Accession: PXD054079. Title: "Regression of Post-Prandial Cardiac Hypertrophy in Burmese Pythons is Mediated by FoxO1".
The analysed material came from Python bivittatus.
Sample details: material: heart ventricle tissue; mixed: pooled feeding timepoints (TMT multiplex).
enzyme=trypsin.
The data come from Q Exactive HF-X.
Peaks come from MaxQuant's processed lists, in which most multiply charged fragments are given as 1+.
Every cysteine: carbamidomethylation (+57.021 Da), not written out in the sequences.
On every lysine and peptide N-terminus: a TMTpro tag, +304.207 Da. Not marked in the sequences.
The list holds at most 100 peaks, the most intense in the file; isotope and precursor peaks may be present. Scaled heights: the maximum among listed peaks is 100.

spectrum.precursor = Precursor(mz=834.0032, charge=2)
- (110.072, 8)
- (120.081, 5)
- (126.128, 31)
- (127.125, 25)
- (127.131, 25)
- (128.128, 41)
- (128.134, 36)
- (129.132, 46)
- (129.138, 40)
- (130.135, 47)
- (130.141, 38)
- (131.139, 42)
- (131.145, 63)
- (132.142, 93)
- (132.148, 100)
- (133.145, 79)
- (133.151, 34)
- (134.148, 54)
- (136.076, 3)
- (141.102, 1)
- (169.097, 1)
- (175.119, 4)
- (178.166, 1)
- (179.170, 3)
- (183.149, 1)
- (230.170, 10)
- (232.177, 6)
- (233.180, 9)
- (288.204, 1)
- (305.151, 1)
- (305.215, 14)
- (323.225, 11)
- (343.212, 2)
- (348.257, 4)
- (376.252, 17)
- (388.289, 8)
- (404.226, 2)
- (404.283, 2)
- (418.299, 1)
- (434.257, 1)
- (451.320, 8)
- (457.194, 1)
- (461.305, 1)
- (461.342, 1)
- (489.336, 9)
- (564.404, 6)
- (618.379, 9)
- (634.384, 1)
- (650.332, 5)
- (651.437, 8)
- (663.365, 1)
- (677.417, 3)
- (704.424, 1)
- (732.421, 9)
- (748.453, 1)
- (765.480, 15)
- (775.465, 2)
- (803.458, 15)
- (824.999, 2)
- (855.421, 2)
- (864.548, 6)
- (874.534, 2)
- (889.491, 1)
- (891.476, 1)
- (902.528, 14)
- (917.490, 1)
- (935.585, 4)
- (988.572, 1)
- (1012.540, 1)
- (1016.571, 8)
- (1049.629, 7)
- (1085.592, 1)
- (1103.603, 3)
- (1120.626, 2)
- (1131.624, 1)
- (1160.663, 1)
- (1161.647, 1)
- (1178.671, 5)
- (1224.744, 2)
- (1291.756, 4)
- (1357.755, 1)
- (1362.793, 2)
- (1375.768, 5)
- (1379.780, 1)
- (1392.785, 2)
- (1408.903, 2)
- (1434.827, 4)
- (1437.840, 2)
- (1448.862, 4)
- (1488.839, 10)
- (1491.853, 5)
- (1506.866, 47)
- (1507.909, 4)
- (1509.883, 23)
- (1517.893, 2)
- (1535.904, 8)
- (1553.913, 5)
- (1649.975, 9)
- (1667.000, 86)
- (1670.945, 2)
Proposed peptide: ALENAVNSKI (99%)
Mods: only the fixed ones
Formula: C61[13C]14H129N15[15N]4O22
Theoretical neutral mass: 1665.9911 Da
Precursor mass error: +0.5 ppm
Cleavages seen: 9 of 9
Protein match: NADH dehydrogenase [ubiquinone] 1 alpha subcomplex subunit 2 (NDUFA2, A0A9F5J3Q8)
Protein positions: 93-102
Measured neutral mass: 1665.992 Da
Peak assignments:
  126.128 reporter ion
  127.125 reporter ion
  127.131 reporter ion
  128.128 reporter ion
  128.134 reporter ion
  129.132 reporter ion
  129.138 reporter ion
  130.135 reporter ion
  130.141 reporter ion
  131.139 reporter ion
  131.145 reporter ion
  132.142 reporter ion
  132.148 reporter ion
  133.145 reporter ion
  133.151 reporter ion
  134.148 reporter ion
  305.215 intact tag
  348.257 a1
  376.252 b1
  461.342 a2
  489.336 b2
  564.404 y2
  618.379 b3
  634.384 int NSK
  651.437 y3
  704.424 a4
  732.421 b4
  748.453 y4-NH3
  765.480 y4
  775.465 a5
  803.458 b5
  824.999 prec-H2O 2+
  864.548 y5
  874.534 a6
  902.528 b6
  935.585 y6
  988.572 a7
  1016.571 b7
  1049.629 y7
  1085.592 b8-H2O
  1103.603 b8
  1160.663 y8-H2O
  1161.647 y8-NH3
  1178.671 y8
  1291.756 y9
  1507.909 a9
  1517.893 b9-H2O
  1535.904 b9
  1667.000 prec